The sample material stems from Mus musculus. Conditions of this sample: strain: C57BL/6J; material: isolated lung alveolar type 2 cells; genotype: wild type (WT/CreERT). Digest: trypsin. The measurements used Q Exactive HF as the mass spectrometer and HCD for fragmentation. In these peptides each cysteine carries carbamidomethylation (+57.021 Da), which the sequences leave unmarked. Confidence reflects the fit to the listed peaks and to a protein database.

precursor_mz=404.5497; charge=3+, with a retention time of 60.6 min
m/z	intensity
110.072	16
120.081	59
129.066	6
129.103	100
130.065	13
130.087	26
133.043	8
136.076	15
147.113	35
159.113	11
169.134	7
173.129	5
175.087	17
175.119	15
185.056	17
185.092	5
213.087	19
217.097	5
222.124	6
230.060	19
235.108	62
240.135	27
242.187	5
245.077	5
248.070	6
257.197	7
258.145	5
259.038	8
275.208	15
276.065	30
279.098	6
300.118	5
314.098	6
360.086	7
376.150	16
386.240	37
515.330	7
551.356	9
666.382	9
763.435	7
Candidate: DFVSPDYLKK
Reliability: firm
Mass error: +3.2 ppm
Explained intensity: 53%
Bonds covered: 5 of 9
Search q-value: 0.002
From protein: Glycerophosphodiester phosphodiesterase 1 (Gde1, Q9JL56)
Location: 279-288
Organism: Mus musculus
Order not fixed by the main ion series: D1-S4, Y7-L8
Peak labels: 147.113 (y1), 275.208 (y2), 551.356 (y4), 666.382 (y5), 763.435 (y6), 129.103 (y1-H2O), 130.087 (y1-NH3), 257.197 (y2-H2O), 235.108 (a2), 300.118 (internal SPD), 376.150 (internal PDY), 120.081 (immonium F), 136.076 (immonium Y)